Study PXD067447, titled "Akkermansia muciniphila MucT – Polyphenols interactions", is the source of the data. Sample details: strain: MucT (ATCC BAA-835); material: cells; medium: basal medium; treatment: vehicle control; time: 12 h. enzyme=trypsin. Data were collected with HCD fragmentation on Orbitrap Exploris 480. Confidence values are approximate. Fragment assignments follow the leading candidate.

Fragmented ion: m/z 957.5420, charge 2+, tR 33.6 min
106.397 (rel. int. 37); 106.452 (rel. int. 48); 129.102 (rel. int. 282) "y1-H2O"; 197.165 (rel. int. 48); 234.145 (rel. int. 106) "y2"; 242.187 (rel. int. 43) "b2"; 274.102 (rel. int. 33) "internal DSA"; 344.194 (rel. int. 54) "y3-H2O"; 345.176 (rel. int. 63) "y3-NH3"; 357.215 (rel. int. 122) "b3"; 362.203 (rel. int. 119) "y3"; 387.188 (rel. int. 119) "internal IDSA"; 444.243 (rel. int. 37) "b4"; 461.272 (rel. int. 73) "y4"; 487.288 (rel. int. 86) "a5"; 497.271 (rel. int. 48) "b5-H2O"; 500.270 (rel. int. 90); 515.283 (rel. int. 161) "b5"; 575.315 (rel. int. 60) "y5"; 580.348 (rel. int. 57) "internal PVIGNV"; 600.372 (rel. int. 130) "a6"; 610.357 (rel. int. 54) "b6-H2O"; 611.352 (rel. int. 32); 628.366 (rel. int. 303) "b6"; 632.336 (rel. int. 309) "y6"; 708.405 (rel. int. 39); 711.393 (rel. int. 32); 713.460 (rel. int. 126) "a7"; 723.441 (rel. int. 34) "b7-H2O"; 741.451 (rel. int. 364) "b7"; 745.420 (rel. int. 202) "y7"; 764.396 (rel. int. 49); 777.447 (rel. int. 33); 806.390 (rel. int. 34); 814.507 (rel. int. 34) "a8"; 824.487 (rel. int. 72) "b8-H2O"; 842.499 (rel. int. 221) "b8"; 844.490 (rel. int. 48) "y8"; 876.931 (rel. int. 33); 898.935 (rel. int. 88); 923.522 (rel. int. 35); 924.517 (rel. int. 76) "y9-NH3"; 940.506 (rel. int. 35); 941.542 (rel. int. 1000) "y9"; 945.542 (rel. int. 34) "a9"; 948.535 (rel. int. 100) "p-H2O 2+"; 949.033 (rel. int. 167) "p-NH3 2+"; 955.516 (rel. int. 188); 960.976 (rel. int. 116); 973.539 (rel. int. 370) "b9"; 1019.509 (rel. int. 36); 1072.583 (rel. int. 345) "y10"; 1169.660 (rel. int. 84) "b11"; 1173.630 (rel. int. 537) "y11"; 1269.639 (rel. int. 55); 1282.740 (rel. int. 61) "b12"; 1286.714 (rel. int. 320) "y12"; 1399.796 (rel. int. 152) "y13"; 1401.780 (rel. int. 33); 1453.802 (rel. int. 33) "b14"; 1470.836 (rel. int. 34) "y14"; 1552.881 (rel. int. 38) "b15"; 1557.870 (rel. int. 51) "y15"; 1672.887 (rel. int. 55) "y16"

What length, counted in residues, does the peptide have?
Length: 18 residues.

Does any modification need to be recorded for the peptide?
None.

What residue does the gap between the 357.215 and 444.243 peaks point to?
The spacing comes out at 87.028. That corresponds to serine (S), residue mass 87.032.

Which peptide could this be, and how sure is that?
KIDSALLTMPVIGNVQSK 99%

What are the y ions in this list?
y2, y3, y4, y5, y6, y7, y8, y9, y10, y11, y12, y13, y14, y15 and y16.

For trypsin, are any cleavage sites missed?
1 in total, after K1.

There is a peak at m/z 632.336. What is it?
m/z 632.336 = y6; the last 6 residues (GNVQSK), charge 1+.

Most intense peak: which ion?
Peak at m/z 941.542, assigned y9: the last 9 residues (PVIGNVQSK), charge 1+.